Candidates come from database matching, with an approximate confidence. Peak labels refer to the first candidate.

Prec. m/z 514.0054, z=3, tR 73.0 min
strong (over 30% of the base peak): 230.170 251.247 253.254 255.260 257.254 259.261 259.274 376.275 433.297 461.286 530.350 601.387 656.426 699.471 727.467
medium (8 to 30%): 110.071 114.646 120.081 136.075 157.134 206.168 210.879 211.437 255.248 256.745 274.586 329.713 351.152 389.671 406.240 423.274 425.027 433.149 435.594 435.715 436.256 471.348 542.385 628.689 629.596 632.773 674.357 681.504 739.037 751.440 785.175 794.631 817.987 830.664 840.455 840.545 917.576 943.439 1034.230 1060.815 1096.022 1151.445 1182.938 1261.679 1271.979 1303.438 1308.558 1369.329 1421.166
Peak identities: 376.275: y(1), 433.297: y(2), 530.350: y(3), 601.387: y(4), 471.348: b(2), 542.385: b(3), 656.426: b(4), 727.467: b(5), 840.545: b(6), 699.471: a(5), 230.170: cleaved tag
Assignment: K(tmt)IANAIVAPGK(tmt)
Confidence in the match: 0.99
Modifications: a TMT 6/10/11-plex tag on K1 and a TMT 6/10/11-plex tag on K11; Monoisotopic mass: 1538.9914 Da; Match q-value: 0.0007; Residues the ladder does not order: K1-I2

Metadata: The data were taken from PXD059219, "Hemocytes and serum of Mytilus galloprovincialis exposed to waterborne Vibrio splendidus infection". Origin (species): Mytilus galloprovincialis. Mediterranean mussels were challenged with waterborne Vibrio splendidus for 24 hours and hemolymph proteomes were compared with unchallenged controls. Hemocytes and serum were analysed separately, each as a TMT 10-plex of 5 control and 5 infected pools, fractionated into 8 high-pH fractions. Hemolymph pools centrifuged into hemocytes and serum; urea/thiourea/CHAPS lysis, acetone precipitation, TCEP/IAA, trypsin digestion; TMT-10plex labelling (5 control, 5 infected), high-pH reversed-phase fractionation into 8 fractions; nanoLC-MS/MS on LTQ-Orbitrap Elite. Conditions of this sample: run type: fraction series; material: hemocytes; tmt mix: 5 control and 5 Vibrio splendidus infected pools; fraction: high pH fraction 7. Proteins were proteolysed with trypsin. Instrument used: LTQ Orbitrap Elite.